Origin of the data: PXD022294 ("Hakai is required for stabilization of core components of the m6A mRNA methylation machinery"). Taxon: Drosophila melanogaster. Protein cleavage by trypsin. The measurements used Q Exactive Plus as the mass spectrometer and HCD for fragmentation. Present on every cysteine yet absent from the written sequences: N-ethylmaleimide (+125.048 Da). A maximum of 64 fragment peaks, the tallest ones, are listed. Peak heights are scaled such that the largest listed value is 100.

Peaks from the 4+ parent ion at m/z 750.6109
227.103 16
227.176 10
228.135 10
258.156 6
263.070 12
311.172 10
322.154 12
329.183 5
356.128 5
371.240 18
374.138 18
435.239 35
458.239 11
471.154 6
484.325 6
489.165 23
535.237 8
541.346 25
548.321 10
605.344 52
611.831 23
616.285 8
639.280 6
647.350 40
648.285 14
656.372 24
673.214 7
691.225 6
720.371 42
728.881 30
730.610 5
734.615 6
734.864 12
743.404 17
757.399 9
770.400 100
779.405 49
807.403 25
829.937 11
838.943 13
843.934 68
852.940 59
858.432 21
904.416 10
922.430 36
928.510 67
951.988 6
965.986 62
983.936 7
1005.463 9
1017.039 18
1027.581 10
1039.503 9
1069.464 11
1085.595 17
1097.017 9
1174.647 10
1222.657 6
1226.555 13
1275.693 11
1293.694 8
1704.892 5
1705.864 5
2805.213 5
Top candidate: LLASTDRNTIHAYTFPEM[+15.9949]DSDGILM[+15.9949]R
Confidence in the match: confident
Modifications: oxidation on M18 and oxidation on M25
Calculated monoisotopic mass: 2998.4165 Da
Error: -0.7 ppm
Intensity explained: 82%
Cleavages seen: 15 of 25
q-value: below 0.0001
Source protein: Chromosome transmission fidelity 4 (Ctf4, Q494K2)
Neutral mass: 2998.414 Da
Marked peaks:
| m/z | ion |
|---|---|
| 322.154 | y(2) |
| 435.239 | y(3) |
| 548.321 | y(4) |
| 605.344 | y(5) |
| 720.371 | y(6) |
| 807.403 | y(7) |
| 922.430 | y(8) |
| 1069.464 | y(9) |
| 535.237 | y(9) 2+ |
| 648.285 | y(11) 2+ |
| 227.176 | b(2) |
| 1085.595 | b(10) |
| 1222.657 | b(11) |
| 611.831 | b(11) 2+ |
| 1293.694 | b(12) |
| 647.350 | b(12) 2+ |
| 728.881 | b(13) 2+ |
| 779.405 | b(14) 2+ |
| 852.940 | b(15) 2+ |
| 965.986 | b(17) 2+ |
| 1039.503 | b(18) 2+ |
| 1097.017 | b(19) 2+ |
| 1226.555 | b(22) 2+ |
| 258.156 | y(2)-CH4SO |
| 371.240 | y(3)-CH4SO |
| 484.325 | y(4)-CH4SO |
| 541.346 | y(5)-CH4SO |
| 656.372 | y(6)-CH4SO |
| 743.404 | y(7)-CH4SO |
| 858.432 | y(8)-CH4SO |
| 904.416 | y(8)-H2O |
| 616.285 | y(11)-CH4SO 2+ |
| 639.280 | y(11)-H2O 2+ |
| 1005.463 | y(17)-H2O 2+ |
| 770.400 | b(14)-H2O 2+ |
| 843.934 | b(15)-H2O 2+ |
| 734.615 | prec-CH4SO 4+ |
| 227.103 | internal PE |
| 263.070 | internal M[+15.9949]D |
| 311.172 | internal NTI-H2O |
| 329.183 | internal NTI |
| 356.128 | internal PEM[+15.9949]-H2O |
| 374.138 | internal PEM[+15.9949] |
| 489.165 | internal PEM[+15.9949]D |
| 691.225 | internal PEM[+15.9949]DSD |
| 734.864 | prec-CH4SO 4+ isotope |